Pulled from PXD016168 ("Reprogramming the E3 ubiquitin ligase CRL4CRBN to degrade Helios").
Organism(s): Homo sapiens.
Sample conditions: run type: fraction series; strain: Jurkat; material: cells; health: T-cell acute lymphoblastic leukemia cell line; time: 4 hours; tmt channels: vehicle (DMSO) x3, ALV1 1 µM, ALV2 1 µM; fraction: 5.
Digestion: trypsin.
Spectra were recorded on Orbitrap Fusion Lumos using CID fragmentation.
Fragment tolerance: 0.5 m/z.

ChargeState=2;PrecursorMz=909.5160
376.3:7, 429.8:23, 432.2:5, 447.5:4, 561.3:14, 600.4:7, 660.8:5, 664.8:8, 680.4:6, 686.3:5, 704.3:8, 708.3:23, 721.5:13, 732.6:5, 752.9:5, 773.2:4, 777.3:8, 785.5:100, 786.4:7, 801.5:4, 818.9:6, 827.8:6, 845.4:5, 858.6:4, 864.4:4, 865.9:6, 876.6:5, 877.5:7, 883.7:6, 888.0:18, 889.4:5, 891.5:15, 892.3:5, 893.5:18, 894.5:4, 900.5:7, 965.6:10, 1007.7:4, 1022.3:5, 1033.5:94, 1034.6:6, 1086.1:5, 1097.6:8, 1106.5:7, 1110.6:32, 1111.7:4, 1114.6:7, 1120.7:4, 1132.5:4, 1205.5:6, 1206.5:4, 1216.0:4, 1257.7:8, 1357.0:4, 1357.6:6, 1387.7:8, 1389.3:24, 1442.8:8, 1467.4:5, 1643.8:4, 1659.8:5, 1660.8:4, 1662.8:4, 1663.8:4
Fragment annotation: 376.3: y1 +K[+229.1629], 785.5: y5, 1110.6: y8 +PLD, 1257.7: y9 +F, 432.2: b2 +[+229.1629]-MA, 561.3: b3 +E, 708.3: b4 +F, 1033.5: b7 +PLD, 1442.8: b11, 680.4: a4, 777.3: a5, 786.4: y5 isotope, 1034.6: b7 isotope, 1111.7: y8 isotope
Best match: [+229.1629]-MAEFPLDPQLAK[+229.1629]
Certainty: secure
Next best: none
Monoisotopic mass: 1817.0163 Da
Bond coverage: 5 of 11
Neutral mass: 1817.017 Da
Stretches of unproven order: M1-A2, P5-D7, P8-A11